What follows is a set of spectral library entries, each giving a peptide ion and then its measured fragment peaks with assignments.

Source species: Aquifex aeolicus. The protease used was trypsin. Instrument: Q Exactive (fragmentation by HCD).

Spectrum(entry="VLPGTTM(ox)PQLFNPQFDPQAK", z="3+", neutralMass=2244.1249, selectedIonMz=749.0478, Mz=np.array([169.097,175.118,185.165,197.128,199.180,201.124,213.160,215.139,218.149,226.119,229.118,243.134,244.165,274.103,298.140,339.203,365.166,392.182,421.707,440.212,443.261,465.738,486.201,488.214,504.213,505.731,558.289,578.318,600.315,627.847,634.316,705.358,710.333,716.368,728.339,729.322,745.411,814.414,833.416,842.407,858.499,880.437,895.427,897.453,929.448,930.468,987.532,989.468,1009.490,1017.004,1044.513,1055.488,1058.570,1065.554,1103.511,1104.530,1108.547,1129.556,1130.560,1155.628,1191.582,1254.684,1271.615,1529.757]), int=np.array([78,96,481,86,80,179,198,246,97,511,156,822,149,245,106,90,187,174,93,163,1000,530,86,191,323,135,121,372,127,111,149,378,138,105,90,307,130,97,132,271,109,187,114,101,120,876,85,140,275,81,168,90,109,83,150,98,137,102,105,549,113,79,89,85]), assignment=["","","a2","","","y2-NH3","b2","","y2","","","","","","","int(PQL)","","","","","y4","y8²⁺","","int(PQFD)","int(PGTTM(ox))","","y5","","int(PQLFN)","","","y6","","b7","","","","","y7","","","","","","","y8","","","","y18²⁺","y9","","","","","","","","","","y10","","",""])
Confidence: 98%

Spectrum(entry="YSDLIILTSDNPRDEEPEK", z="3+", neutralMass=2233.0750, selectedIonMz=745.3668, Mz=np.array([175.119,178.087,199.181,201.123,215.138,223.108,227.103,227.175,229.117,243.134,251.102,265.116,299.061,301.060,314.826,316.150,342.201,348.119,356.220,366.129,373.209,429.235,451.219,479.210,484.244,484.325,518.230,557.261,564.301,592.297,627.273,631.292,658.292,683.780,691.785,692.290,694.427,708.816,727.300,760.400,765.357,821.898,878.440,905.424,934.988,981.534,992.503,999.476,1004.489,1036.015,1044.434,1048.528,1113.518,1114.527,1157.513,1229.544,1248.630,1270.573,1315.580,1316.582,1383.630,1416.627,1529.701,1611.801]), int=np.array([208,89,270,111,151,217,109,210,105,163,160,65,60,94,59,170,83,235,61,701,380,123,268,313,63,318,95,159,136,159,68,101,144,66,218,224,170,462,70,87,573,1000,346,85,87,133,126,98,119,102,74,66,74,96,75,70,77,150,82,99,84,172,101,59]), assignment=["","","int(LI-CO)","int(DL-CO)","int(LT)","a2","int(EP)","int(LI)","int(DL)","","b2","","","","","y5²⁺","int(DLI)","b3-H2O","","b3","y3","int(SDLI)","a4","b4","y4-H2O","","","y9²⁺","a5","b5","int(PRDEE)","y5","y11²⁺","","","","","y12²⁺","","","y13²⁺","y14²⁺","y15²⁺","","y16²⁺","","y17²⁺","y8","","y18²⁺","","","y9","y9 iso1","","","","","y11","y11 iso1","","y12","y13",""])
Confidence: 99%

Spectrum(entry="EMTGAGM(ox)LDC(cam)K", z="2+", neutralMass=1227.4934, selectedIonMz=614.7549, Mz=np.array([157.097,167.081,173.129,175.119,185.092,187.144,201.122,215.139,218.059,220.057,227.102,229.118,232.140,233.095,235.146,240.134,241.082,242.186,243.081,245.076,260.197,290.114,291.116,307.144,343.234,344.126,354.166,357.068,358.065,360.222,383.137,401.153,422.172,443.736,498.774,507.782,527.357,535.255,597.336,671.357,674.384,675.306,703.382,723.311,739.310,745.402,747.409,774.465,789.410,803.364,810.344,844.474,845.472,846.475,867.375,886.463,889.441,904.426,924.438,968.417,1009.541,1014.556,1071.506,1072.523]), int=np.array([29,64,32,59,76,169,26,105,76,29,25,37,24,97,28,30,27,26,29,30,48,33,35,157,30,32,37,48,28,29,44,55,65,49,27,251,27,47,27,34,82,52,29,30,125,113,78,40,72,34,49,46,48,50,87,1000,29,74,46,82,56,89,32,27]), assignment=["","","","","","","","","","","","","","a2","","","","","b2-H2O","","","y2-NH3","","y2","","b3-H2O","","","","","","b4-H2O","y3","","","","","y4","","","","","","","y6","","","","","","y7","","","","y8","","","y9-CH4SO","","y9","","","",""])
Confidence: 99%

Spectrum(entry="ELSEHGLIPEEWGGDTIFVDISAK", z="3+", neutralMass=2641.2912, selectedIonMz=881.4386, Mz=np.array([159.092,185.128,199.107,215.139,217.133,218.151,227.102,245.128,305.181,331.125,335.135,356.145,358.212,362.170,404.250,416.157,418.265,475.290,514.230,533.293,542.223,574.357,596.264,599.243,632.361,637.331,641.364,653.291,655.386,738.378,739.362,748.360,754.445,766.372,771.292,779.429,851.464,854.329,860.484,861.447,872.334,879.456,883.418,892.513,944.478,975.516,993.562,998.570,1032.529,1105.551,1108.587,1165.609,1195.592,1204.620,1216.591,1222.629,1234.594,1309.641,1349.635,1366.661,1408.709,1420.677,1529.720,1537.758]), int=np.array([489,50,77,68,46,44,196,98,176,40,38,332,60,36,59,49,138,89,40,189,78,35,55,38,160,53,52,93,36,68,63,111,99,422,97,573,109,59,68,235,41,1000,43,190,47,59,168,42,233,106,94,245,64,54,52,484,309,36,56,88,121,45,68,39]), assignment=["immonium W","","int(PE-CO)","a2","","y2","int(PE)","","y3","int(GGDT)","","int(PEE)","","int(FVD)","","int(WGGD)","y4","","","y5","int(PEEW)","","b5","int(PEEWG)","y6","","","b6","","a7","","b7-H2O","","b7","","y7","a8","","","b8-H2O","","b8","","y8","","","y9","","","b10","y10","y11","","y12-H2O","b11-H2O","y12","b11","","","","y13","b12","","y14"])
Confidence: 99%

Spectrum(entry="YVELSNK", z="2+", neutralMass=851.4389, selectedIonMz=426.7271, Mz=np.array([157.060,157.133,158.092,159.113,173.092,174.054,175.119,187.108,197.128,199.072,199.107,201.086,201.124,203.128,206.127,207.113,215.140,217.082,223.109,226.119,227.103,229.118,233.130,235.144,237.136,243.134,254.077,258.146,260.197,261.126,261.156,263.106,263.138,272.088,274.188,279.134,315.131,317.113,327.126,343.125,348.189,362.171,373.174,397.673,408.158,411.246,418.208,461.273,510.319,536.283,539.771,545.316,572.306,573.301,581.356,590.313,601.298,602.317,637.305,665.296,666.291,676.293,689.385,717.399]), int=np.array([90,92,132,333,71,67,560,433,88,103,106,67,120,112,91,99,114,141,89,114,85,114,74,1000,74,91,92,85,90,88,214,240,135,278,216,100,76,95,64,172,256,149,66,88,96,546,164,190,169,76,89,65,215,151,236,549,193,94,128,110,79,73,301,74]), assignment=["","","","","","","","","","","","","","","","","","","","","","","","a2","","","","","","","y2","","b2","","","","","","","","y3","","","","","","parent-NH3²⁺","y4","","","","","y5-H2O","","","y5","","","","","","","y6",""])
Confidence: 99%